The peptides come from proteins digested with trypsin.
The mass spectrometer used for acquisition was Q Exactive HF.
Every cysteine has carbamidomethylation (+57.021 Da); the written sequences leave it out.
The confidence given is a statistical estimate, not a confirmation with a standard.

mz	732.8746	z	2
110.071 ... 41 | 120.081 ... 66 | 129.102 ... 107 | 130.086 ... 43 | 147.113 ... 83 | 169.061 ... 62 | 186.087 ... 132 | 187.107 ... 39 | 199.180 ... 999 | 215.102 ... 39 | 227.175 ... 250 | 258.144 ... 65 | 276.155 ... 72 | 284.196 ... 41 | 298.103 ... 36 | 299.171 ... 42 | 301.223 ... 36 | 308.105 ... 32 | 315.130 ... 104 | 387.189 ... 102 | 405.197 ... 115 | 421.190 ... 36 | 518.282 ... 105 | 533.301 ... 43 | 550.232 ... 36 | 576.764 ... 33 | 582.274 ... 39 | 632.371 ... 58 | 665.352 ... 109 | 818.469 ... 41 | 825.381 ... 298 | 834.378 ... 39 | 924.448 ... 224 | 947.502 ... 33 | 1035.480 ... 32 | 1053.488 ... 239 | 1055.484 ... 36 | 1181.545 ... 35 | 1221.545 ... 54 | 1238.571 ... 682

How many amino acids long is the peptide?
Length: 12 residues.

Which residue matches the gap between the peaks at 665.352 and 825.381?
The interval measures 160.029 and matches cysteine (C) with carbamidomethylation, residue mass 160.031.

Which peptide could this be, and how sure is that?
LIGQEVCFIEEK - almost certain, 99%

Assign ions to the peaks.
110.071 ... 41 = ? | 120.081 ... 66 = immonium F | 129.102 ... 107 = y(1)-H2O | 130.086 ... 43 = y(1)-NH3 | 147.113 ... 83 = y(1) | 169.061 ... 62 = ? | 186.087 ... 132 = internal GQ | 187.107 ... 39 = ? | 199.180 ... 999 = a(2) | 215.102 ... 39 = ? | 227.175 ... 250 = b(2) | 258.144 ... 65 = y(2)-H2O | 276.155 ... 72 = y(2) | 284.196 ... 41 = b(3) | 298.103 ... 36 = ? | 299.171 ... 42 = internal IGQ | 301.223 ... 36 = ? | 308.105 ... 32 = internal CF | 315.130 ... 104 = internal GQE | 387.189 ... 102 = y(3)-H2O | 405.197 ... 115 = y(3) | 421.190 ... 36 = internal CFI | 518.282 ... 105 = y(4) | 533.301 ... 43 = ? | 550.232 ... 36 = internal CFIE | 576.764 ... 33 = ? | 582.274 ... 39 = y(9)-H2O 2+ | 632.371 ... 58 = ? | 665.352 ... 109 = y(5) | 818.469 ... 41 = ? | 825.381 ... 298 = y(6) | 834.378 ... 39 = ? | 924.448 ... 224 = y(7) | 947.502 ... 33 = ? | 1035.480 ... 32 = y(8)-H2O | 1053.488 ... 239 = y(8) | 1055.484 ... 36 = ? | 1181.545 ... 35 = y(9) | 1221.545 ... 54 = y(10)-NH3 | 1238.571 ... 682 = y(10)

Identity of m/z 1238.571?
The ion y(10) gives the peak at m/z 1238.571; it corresponds to the last 10 residues (GQEVCFIEEK), charge 1+.

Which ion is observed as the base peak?
m/z 199.180 represents a(2), namely the first 2 residues (LI), charge 1+, minus CO.

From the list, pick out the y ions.
y1, y2, y3, y4, y5, y6, y7, y8, y9 and y10.

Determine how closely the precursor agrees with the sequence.
Calculated m/z 732.8738 implies an error of +1.1 ppm.